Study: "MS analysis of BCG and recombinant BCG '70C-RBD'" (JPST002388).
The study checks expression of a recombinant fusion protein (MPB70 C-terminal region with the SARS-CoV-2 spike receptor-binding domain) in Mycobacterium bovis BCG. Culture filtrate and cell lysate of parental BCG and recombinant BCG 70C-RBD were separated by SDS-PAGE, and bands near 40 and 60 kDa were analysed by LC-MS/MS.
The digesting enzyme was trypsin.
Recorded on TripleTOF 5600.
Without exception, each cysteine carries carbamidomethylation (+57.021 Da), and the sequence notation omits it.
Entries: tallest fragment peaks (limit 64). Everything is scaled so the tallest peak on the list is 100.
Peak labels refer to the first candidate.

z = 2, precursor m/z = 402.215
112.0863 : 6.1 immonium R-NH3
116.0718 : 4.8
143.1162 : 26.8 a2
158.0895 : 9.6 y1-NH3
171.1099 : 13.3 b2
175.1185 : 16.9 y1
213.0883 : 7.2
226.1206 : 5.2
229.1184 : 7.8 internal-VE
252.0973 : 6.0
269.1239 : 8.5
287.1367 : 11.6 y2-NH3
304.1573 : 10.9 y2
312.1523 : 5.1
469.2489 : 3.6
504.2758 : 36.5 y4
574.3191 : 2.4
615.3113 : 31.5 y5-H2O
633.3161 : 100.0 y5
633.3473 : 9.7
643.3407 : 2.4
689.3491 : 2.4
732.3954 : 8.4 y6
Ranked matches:
1) AVETVER 99%
Modifications: none
Elemental formula: C33H58N10O13
Monoisotopic mass: 802.4185 Da
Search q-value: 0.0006
Neutral mass: 802.415 Da
Order not fixed by the main ion series: T4-V5